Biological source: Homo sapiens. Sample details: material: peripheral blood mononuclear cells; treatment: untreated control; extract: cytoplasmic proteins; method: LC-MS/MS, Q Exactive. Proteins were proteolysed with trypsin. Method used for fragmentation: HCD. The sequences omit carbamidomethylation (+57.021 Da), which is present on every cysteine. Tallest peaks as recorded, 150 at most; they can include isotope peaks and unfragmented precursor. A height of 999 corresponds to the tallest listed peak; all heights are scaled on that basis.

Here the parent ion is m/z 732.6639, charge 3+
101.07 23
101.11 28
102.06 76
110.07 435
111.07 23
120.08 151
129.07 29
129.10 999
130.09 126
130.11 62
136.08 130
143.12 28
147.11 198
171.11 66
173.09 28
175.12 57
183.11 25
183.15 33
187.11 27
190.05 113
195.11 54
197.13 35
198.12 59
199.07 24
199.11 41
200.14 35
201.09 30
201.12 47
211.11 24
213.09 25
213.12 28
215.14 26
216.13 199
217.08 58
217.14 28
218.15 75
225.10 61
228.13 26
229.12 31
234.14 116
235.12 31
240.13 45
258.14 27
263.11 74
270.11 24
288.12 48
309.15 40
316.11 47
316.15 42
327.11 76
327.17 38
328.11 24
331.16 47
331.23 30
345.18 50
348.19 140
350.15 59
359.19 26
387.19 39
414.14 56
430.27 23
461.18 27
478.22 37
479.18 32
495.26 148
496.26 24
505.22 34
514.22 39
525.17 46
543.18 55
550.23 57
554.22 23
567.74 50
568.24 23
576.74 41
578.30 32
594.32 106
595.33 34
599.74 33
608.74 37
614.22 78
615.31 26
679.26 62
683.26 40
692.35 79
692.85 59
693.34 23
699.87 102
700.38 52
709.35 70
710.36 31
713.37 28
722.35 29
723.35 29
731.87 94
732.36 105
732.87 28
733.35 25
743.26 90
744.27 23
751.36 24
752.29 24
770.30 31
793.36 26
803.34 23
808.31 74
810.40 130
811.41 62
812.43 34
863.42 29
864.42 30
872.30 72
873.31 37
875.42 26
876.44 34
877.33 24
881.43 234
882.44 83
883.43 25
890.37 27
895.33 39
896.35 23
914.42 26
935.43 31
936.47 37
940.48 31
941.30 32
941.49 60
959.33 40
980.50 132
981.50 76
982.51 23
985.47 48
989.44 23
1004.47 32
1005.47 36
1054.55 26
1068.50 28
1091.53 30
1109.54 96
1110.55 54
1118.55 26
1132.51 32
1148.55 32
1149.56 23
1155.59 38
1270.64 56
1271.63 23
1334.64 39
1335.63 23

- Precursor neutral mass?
  2194.970 Da, the result of (m/z minus 1.00728) times 3.

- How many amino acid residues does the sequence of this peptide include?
  19 residues long.

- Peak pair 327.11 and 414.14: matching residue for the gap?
  The step is 87.03; serine (S) has residue mass 87.03 and matches it.

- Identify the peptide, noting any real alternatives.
  (+42.01)-M(+15.99)HSEAEESKEVATDVFNSK (prob. 0.99)

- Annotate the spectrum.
  imm K (101.11), imm E (102.06), imm H (110.07), imm H iso1 (111.07), imm F (120.08), y1-H2O (129.10), y1-NH3 (130.09), y1-H2O iso1 (130.11), VA-CO internal (143.12), y1 (147.11), VA internal (171.11), AT internal (173.09), b1 (190.05), SE-H2O internal (199.07), EA internal (201.09), EV-CO internal (201.12), EV-H2O internal (211.11), y2-H2O (216.13), SE internal (217.08), y2-H2O iso1 (217.14), HS internal (225.10), EV internal (229.12), y2 (234.14), KE-H2O internal (240.13), KE internal (258.14), b2-CH4SO (263.11), SEA-H2O internal (270.11), SEA internal (288.12), TDV internal (316.15), b2 (327.11), ESK-H2O internal (327.17), b2 iso1 (328.11), y3-NH3 (331.16), ESK internal (345.18), y3 (348.19), b3-CH4SO (350.15), b3 (414.14), b4-CH4SO (479.18), y4 (495.26), y4 iso1 (496.26), b4-H2O (525.17), b4 (543.18), b5-CH4SO (550.23), y5 (594.32), y5 iso1 (595.33), b10-H2O++ (599.74), b10++ (608.74), b5 (614.22), b6-CH4SO (679.26), y6 (709.35), y6 iso1 (710.36), b6 (743.26), b6 iso1 (744.27), y7-NH3 (793.36), b7-CH4SO (808.31), y7 (810.40), y8-H2O (863.42), b7 (872.30), b7 iso1 (873.31), y8 (881.43), y8 iso1 (882.44), y17++ (935.43), y9 (980.50), y9 iso1 (981.50), y9 iso2 (982.51), y10-H2O (1091.53), y10 (1109.54), y10 iso1 (1110.55)